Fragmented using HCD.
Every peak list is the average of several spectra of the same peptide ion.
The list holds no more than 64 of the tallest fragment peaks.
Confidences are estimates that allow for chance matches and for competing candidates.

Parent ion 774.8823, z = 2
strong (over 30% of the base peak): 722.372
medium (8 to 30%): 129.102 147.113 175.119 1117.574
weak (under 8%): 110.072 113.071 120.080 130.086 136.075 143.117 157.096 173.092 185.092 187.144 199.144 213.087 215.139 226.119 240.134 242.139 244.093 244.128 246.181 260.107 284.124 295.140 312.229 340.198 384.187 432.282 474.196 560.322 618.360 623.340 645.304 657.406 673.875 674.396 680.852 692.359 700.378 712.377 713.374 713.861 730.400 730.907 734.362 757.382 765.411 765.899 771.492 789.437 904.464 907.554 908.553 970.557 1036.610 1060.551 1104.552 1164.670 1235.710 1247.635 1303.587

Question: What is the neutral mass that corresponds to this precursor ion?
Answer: Neutral mass = 2 × (m/z − 1.00728) = 1547.750 Da.

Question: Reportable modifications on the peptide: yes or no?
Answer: Yes. What should be reported: deamidation on N8.

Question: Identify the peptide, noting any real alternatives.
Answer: GMDKGGVN[+0.9840]DLESVVK
Confidence: 99%
Other contenders: -

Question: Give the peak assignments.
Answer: 129.10 (y1-18) | 130.09 (y1-17) | 147.11 (y1) | 246.18 (y2) | 432.28 (y4) | 623.34 (y12^2) | 645.30 (b7) | 680.85 (y13^2) | 789.44 (y7) | 904.46 (y8) | 1060.55 (y10) | 1117.57 (y11) | 1303.59 (b13)

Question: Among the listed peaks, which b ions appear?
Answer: b7 and b13.

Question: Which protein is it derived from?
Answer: Cell division protein FtsA (ftsA, P0ABH0), residues 45 to 59.

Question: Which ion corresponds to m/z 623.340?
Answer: The peak at m/z 623.340 is the ion y12^2, which here means the last 12 residues (KGGVNDLESVVK), charge 2+.